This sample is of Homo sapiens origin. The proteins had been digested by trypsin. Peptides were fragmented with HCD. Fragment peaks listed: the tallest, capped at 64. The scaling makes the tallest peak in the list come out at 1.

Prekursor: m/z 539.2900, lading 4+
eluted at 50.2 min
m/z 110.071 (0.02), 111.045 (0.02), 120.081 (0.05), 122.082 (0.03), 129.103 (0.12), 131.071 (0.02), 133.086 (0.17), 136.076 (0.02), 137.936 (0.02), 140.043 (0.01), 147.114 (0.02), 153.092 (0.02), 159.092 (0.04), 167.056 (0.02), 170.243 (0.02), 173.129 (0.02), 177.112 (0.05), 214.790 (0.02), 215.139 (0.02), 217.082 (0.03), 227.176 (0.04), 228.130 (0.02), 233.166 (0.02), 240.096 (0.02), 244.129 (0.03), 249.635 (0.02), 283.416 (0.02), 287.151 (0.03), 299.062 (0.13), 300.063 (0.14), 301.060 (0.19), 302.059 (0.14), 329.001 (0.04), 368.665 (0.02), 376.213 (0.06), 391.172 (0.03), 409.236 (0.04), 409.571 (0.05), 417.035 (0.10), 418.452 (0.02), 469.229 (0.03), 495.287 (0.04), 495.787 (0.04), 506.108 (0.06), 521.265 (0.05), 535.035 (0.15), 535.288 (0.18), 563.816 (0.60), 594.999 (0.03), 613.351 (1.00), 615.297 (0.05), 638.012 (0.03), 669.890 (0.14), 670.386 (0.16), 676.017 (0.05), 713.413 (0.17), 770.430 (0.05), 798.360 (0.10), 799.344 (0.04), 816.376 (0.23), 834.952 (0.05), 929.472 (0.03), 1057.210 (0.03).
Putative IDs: {"KDEIENSIVHRVQGVFQR": "90%"}
Chemical formula: C93H152N30O29
Theoretical neutral mass: 2153.1341 Da
Precursor error: -1.5 ppm
Matched intensity: 64%
Bond coverage: 9 of 17
From protein: U3 small nucleolar RNA-associated protein 6 homolog (UTP6, Q9NYH9)
Residues: 81-98
Protein's organism: Homo sapiens
Peak assignments: imm H (110.07) | imm F (120.08) | b2 (244.13) | y9(3+) (376.21) | y10(3+) (409.24) | y10(3+) M+1 (409.57) | b4-17 (469.23) | y8(2+) (495.29) | y8(2+) M+1 (495.79) | parent-17(4+) (535.04) | parent-17(4+) M+1 (535.29) | y9(2+) (563.82) | y10(2+) (613.35) | b5 (615.30) | y11(2+) (669.89) | y11(2+) M+1 (670.39) | y17(3+) (676.02) | y12(2+) (713.41) | y13(2+) (770.43) | b7-18 (798.36) | b7-17 (799.34) | b7 (816.38) | y14(2+) (834.95)